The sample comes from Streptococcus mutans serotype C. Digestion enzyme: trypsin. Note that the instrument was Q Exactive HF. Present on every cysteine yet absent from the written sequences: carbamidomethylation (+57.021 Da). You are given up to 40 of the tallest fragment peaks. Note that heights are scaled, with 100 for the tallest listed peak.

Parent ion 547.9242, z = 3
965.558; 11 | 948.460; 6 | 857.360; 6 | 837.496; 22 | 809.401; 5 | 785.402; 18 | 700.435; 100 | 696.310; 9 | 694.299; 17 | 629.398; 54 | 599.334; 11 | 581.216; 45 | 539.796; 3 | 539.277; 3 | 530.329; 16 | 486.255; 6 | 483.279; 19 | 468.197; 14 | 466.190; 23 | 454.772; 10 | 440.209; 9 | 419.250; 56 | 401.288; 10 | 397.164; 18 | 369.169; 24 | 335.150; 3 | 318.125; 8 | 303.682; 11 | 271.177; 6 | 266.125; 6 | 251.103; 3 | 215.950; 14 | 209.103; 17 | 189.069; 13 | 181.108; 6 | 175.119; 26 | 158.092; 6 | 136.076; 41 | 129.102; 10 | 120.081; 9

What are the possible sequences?
KEIDLADYLDMCR, probability 99%

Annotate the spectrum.
y4+ = 581.216 | imm. Y = 136.076 | y1+ = 175.119 | y3+ = 466.190 | b7+ = 785.402 | y5+ = 694.299 | b5+ = 599.334 | y2-NH3+ = 318.125 | b8+ = 948.460 | y6+ = 857.360 | y1-NH3+ = 158.092 | b4+ = 486.255 | y2+ = 335.150

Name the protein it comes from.
Isoleucine--tRNA ligase (ileS, Q8DVD3), residues 113 to 125.